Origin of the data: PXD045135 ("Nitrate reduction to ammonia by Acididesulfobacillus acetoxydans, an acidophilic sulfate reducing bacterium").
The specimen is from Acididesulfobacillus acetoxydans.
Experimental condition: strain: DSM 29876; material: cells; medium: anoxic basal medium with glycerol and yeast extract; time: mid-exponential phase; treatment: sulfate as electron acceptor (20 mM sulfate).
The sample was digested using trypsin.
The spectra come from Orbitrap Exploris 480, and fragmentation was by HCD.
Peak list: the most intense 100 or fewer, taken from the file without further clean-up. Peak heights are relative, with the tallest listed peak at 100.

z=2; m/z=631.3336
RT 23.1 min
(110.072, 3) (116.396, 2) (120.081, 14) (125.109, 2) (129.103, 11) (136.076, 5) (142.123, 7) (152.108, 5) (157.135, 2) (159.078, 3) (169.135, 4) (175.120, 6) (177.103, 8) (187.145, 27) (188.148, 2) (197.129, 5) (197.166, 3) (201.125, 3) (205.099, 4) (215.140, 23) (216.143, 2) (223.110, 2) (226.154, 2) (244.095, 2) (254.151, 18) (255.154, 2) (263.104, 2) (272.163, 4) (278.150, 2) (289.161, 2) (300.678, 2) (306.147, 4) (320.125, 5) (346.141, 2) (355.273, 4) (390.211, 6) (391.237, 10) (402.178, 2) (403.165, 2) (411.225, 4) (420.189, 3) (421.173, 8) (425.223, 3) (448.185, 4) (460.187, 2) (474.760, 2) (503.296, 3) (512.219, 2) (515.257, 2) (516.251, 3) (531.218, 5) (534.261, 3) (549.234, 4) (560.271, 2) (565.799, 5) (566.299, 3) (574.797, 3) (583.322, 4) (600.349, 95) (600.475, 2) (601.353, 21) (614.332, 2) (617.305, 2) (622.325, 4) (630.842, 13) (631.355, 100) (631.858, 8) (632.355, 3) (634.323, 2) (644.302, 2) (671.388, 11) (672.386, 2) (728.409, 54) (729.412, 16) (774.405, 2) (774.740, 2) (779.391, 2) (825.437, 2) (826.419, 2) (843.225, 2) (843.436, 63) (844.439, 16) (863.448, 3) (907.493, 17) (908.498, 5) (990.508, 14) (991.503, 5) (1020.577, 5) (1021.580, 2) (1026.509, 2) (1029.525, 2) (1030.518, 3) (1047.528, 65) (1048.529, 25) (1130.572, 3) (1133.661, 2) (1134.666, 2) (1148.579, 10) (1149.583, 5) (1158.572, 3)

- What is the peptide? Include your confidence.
  LTGFDGAPLTNR
How sure: 99%

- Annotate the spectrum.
  imm(F) (120.08), internal TG (159.08), y1+ (175.12), internal GF-CO (177.10), a2+ (187.15), a2+ isotope (188.15), b2-H2O+ (197.13), internal GF (205.10), b2+ (215.14), b2+ isotope (216.14), internal DGA (244.10), b3-H2O+ (254.15), b3-H2O+ isotope (255.15), internal FD (263.10), b3+ (272.16), y2+ (289.16), internal TGF (306.15), internal GFD (320.13), y3+ (390.21), internal TGFD (421.17), y4+ (503.30), y10-H2O++ (515.26), b5-H2O+ (516.25), b5+ (534.26), y11++ (574.80), y5-NH3+ (583.32), y5+ (600.35), y5+ isotope (601.35), precursor-H2O++ (622.33), b7-H2O+ (644.30), y6+ (671.39), y6+ isotope (672.39), y7+ (728.41), y7+ isotope (729.41), y8-NH3+ (826.42), y8+ (843.44), y8+ isotope (844.44), y9+ (990.51), y9+ isotope (991.50), y10-H2O+ (1029.53), y10+ (1047.53), y10+ isotope (1048.53), y11-H2O+ (1130.57), y11+ (1148.58), y11+ isotope (1149.58)

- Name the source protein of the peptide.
  Cell wall binding repeat 2-containing protein (DEACI_0180, A0A8S0WKR9), residues 171 to 182.

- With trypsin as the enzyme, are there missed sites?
  No, none.